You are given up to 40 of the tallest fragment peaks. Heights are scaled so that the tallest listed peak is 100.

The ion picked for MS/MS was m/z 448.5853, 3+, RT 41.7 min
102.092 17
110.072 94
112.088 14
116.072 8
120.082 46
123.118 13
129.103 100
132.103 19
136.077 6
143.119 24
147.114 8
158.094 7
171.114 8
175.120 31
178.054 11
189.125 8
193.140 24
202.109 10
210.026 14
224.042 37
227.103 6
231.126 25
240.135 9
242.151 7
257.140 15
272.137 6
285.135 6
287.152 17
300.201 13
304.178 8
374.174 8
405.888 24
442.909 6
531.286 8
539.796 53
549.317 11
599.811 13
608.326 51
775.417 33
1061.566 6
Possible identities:
#1 KHFRPEFLNR [confident]
Formula: C62H94N20O14; Explained intensity: 54%; Bond coverage: 5 of 9; Observed mass: 1342.734 Da; Residues the ladder does not order: F3-R4, P5-E6, F7-N9
Matched peaks:
immonium H 110.072
immonium R-NH3 112.088
immonium F 120.082
y1-NH3 158.094
y1 175.120
PE internal 227.103
HF-CO internal 257.140
y2-NH3 272.137
HF internal 285.135
FR internal 304.178
PEF internal 374.174
y9+++ 405.888
prec-NH3+++ 442.909
y8-NH3++ 531.286
y8++ 539.796
y4 549.317
y9-NH3++ 599.811
y9++ 608.326
y6 775.417
y8-NH3 1061.566

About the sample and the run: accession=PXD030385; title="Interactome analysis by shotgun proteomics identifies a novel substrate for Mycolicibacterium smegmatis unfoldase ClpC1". Organism: Mycolicibacterium smegmatis MC2 155. Recorded for this sample: strain: MC2155; treatment: anti-FLAG co-immunoprecipitation. Protease for the digest: trypsin. What were the spectra measured on? Q Exactive.